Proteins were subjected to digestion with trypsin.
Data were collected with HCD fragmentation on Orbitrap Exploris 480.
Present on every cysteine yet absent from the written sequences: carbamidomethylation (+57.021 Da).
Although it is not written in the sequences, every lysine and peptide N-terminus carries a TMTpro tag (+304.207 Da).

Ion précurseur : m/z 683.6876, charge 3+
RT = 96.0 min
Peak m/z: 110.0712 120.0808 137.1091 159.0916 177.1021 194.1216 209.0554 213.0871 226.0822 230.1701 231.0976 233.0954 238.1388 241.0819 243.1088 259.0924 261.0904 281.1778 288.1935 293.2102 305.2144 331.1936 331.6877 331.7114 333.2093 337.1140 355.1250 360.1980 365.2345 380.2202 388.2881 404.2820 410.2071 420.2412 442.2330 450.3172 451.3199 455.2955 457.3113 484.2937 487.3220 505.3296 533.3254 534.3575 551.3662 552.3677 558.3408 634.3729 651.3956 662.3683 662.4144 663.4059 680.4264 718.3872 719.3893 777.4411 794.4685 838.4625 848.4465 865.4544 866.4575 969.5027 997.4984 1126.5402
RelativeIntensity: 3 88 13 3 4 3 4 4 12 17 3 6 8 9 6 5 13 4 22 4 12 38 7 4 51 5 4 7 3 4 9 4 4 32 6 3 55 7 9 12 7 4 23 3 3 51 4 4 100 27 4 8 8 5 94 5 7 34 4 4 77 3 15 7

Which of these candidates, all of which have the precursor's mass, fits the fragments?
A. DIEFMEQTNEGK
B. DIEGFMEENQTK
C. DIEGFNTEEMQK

Answer: B
The counts of b and y ions that match are 4 for A, 11 for B and 6 for C.

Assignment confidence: firm
Interpreted peaks: 719.39 is b4, 120.08 is immonium F, 866.46 is b5, 451.32 is y1, 552.37 is y2, 838.46 is a5, 420.24 is b1, 662.37 is b3, 533.33 is b2, 997.50 is b6, 261.09 is ME internal, 305.21 is intact tag, 241.08 is EE-H2O internal, 663.41 is y3-NH3, 680.43 is y3, 1126.54 is b7, 794.47 is y4, 233.10 is ME-CO internal, 243.11 is NQ internal, 259.09 is EE internal, 777.44 is y4-NH3, 331.71 is y3-H2O++, 848.45 is b5-H2O, 634.37 is a3, 505.33 is a2, 662.41 is y3-H2O, 231.10 is EE-CO internal, 534.36 is y2-H2O, 969.50 is a6